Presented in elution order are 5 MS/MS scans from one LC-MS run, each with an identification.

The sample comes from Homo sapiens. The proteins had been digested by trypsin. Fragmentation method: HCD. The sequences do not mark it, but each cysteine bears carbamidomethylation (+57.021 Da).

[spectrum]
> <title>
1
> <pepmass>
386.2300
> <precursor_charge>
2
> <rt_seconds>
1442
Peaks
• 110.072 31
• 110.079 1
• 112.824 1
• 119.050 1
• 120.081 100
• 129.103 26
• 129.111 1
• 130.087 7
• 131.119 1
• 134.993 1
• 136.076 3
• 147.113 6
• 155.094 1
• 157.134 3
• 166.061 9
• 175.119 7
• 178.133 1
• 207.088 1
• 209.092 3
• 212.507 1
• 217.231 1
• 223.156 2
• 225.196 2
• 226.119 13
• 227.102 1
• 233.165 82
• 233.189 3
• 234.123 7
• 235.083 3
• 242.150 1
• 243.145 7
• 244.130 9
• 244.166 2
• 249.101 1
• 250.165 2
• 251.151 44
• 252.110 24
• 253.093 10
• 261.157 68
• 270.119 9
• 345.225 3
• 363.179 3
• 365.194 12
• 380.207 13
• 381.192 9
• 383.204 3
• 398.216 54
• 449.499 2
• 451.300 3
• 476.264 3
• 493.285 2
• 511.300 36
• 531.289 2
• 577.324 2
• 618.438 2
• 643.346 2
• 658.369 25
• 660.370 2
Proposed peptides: {"LFIHNK": "95%"}
Mods: none
Chemical formula: C37H58N10O8
Monoisotopic mass: 770.4439 Da
Precursor error: +2.0 ppm
Bonds covered: 5 of 5
Order not fixed by the main ion series: none
Assignments: 147.113 is y1 | 398.216 is y3 | 658.369 is y5 | 261.157 is b2 | 511.300 is b4 | 129.103 is y1-H2O | 130.087 is y1-NH3 | 244.130 is y2-NH3 | 380.207 is y3-H2O | 381.192 is y3-NH3 | 243.145 is b2-H2O | 493.285 is b4-H2O | 233.165 is a2 | 223.156 is int IH-CO | 251.151 is int IH | 252.110 is int HN | 365.194 is int IHN | 110.072 is immonium H | 120.081 is immonium F

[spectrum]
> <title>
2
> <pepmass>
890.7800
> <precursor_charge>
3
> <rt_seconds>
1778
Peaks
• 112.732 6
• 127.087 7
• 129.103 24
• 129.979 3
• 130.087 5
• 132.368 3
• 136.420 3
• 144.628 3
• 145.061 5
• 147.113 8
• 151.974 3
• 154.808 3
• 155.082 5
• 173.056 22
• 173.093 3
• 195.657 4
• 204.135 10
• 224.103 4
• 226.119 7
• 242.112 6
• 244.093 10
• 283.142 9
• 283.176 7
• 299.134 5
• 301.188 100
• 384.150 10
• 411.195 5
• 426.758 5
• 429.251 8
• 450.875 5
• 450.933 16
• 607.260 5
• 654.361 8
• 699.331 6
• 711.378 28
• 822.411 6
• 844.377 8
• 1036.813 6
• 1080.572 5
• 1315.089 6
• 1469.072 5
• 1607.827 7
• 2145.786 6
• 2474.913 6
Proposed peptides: {"DGATGPSGPQGPPGVKGEAGLQGPQGAPGK with an M+1 precursor": "90%"}
Mods: none
Chemical formula: C113H181N35O40
Monoisotopic mass: 2668.3205 Da
Bonds covered: 8 of 29
Order not fixed by the main ion series: D1-G2, T4-Q22, P24-Q25, G26-A27
Assignments: 147.113 is y1 | 204.135 is y2 | 301.188 is y3 | 429.251 is y5 | 654.361 is y7 | 711.378 is y8 | 173.056 is b2 | 244.093 is b3 | 129.103 is y1-H2O | 130.087 is y1-NH3 | 283.176 is y3-H2O | 822.411 is y9-NH3 | 384.150 is b5-H2O | 145.061 is a2 | 127.087 is int GP-CO | 155.082 is int GP | 173.093 is int AT | 224.103 is int GPS-H2O | 226.119 is int PQ | 242.112 is int GPS | 283.142 is int GPQ | 299.134 is int GPSG

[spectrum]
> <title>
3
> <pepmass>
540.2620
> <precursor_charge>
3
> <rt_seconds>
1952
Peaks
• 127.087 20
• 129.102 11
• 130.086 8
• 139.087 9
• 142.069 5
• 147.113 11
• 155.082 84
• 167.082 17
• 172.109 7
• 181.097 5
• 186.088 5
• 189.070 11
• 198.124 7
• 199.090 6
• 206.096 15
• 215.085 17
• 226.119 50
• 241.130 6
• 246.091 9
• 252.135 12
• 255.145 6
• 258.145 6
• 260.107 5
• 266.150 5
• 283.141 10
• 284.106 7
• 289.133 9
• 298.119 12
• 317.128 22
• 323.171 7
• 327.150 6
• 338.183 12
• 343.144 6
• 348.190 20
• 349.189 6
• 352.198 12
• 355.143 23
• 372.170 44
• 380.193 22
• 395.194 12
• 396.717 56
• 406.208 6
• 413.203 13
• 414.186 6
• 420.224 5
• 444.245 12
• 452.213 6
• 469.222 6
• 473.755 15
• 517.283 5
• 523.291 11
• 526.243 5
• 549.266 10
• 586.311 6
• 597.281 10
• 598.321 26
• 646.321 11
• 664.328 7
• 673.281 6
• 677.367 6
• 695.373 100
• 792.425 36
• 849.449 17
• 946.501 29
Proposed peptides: {"GAMGMPGAPGPPGPPAEK": "99%"}
Mods: none
Chemical formula: C70H111N19O21S2
Monoisotopic mass: 1617.7643 Da
Precursor error: -0.1 ppm
Bonds covered: 10 of 17
Order not fixed by the main ion series: G1-M3, P6-A8, G13-P14, P15-E17
Assignments: 147.113 is y1 | 444.245 is y4 | 598.321 is y6 | 695.373 is y7 | 348.190 is y7^2 | 792.425 is y8 | 396.717 is y8^2 | 849.449 is y9 | 946.501 is y10 | 473.755 is y10^2 | 586.311 is y13^2 | 260.107 is b3 | 317.128 is b4 | 673.281 is b8 | 129.102 is y1-H2O | 130.086 is y1-NH3 | 258.145 is y2-H2O | 523.291 is y5-H2O | 677.367 is y7-H2O | 289.133 is a4 | 127.087 is int PG-CO | 155.082 is int PG | 189.070 is int MG | 226.119 is int PGA | 252.135 is int PGP | 266.150 is int PPA | 283.141 is int GAPG | 323.171 is int PGAP | 343.144 is int GMPG | 349.189 is int PGPP | 380.193 is int PGAPG | 395.194 is int PPAE | 406.208 is int PGPPG | 420.224 is int PGPPA | 549.266 is int PGPPAE

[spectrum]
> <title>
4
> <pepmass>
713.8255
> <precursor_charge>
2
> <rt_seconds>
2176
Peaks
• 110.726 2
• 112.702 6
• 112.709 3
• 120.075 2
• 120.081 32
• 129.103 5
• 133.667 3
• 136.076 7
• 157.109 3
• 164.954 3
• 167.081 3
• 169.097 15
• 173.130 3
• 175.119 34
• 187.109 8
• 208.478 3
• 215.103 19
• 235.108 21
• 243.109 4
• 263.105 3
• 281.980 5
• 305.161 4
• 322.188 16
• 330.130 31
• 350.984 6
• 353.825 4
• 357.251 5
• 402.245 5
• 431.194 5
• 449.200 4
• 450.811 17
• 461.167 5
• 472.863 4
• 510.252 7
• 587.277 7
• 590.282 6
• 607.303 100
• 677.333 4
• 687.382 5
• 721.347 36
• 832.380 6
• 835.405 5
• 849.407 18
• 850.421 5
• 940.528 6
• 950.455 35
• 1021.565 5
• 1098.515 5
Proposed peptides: {"VDN[Deamidated]FTQNPGMFR": "99%"}
Mods: deamidation on N3
Chemical formula: C62H91N17O20S
Monoisotopic mass: 1425.6347 Da
Precursor error: +1.2 ppm
Bonds covered: 9 of 11
Order not fixed by the main ion series: V1-D2, G9-M10
Assignments: 175.119 is y1 | 322.188 is y2 | 510.252 is y4 | 607.303 is y5 | 721.347 is y6 | 849.407 is y7 | 950.455 is y8 | 215.103 is b2 | 330.130 is b3 | 157.109 is y1-H2O | 305.161 is y2-NH3 | 590.282 is y5-NH3 | 832.380 is y7-NH3 | 187.109 is a2 | 235.108 is int N[Deamidated]F-CO | 243.109 is int QN | 263.105 is int N[Deamidated]F | 120.081 is immonium F

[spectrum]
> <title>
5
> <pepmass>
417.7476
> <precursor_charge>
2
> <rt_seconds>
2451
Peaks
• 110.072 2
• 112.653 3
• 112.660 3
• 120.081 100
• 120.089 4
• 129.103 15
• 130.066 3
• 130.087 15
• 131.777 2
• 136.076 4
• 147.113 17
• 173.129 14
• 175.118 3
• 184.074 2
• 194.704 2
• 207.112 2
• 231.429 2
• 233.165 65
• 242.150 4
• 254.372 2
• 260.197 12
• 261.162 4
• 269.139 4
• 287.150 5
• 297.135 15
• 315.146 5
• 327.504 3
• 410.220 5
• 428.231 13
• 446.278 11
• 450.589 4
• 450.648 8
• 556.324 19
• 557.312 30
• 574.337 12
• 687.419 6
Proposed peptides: {"FIQWLK": "90%", "FLQWIK": "5%"}
Mass alone cannot separate the I and L versions.
Mods: none
Chemical formula: C43H63N9O8
Monoisotopic mass: 833.4800 Da
Precursor error: +0.8 ppm
Bonds covered: 5 of 5
Order not fixed by the main ion series: none
Assignments, assuming the first: 147.113 is y1 | 260.197 is y2 | 446.278 is y3 | 574.337 is y4 | 687.419 is y5 | 261.162 is b2 | 129.103 is y1-H2O | 130.087 is y1-NH3 | 556.324 is y4-H2O | 557.312 is y4-NH3 | 233.165 is a2 | 242.150 is int IQ | 287.150 is int QW-CO | 315.146 is int QW | 428.231 is int IQW | 120.081 is immonium F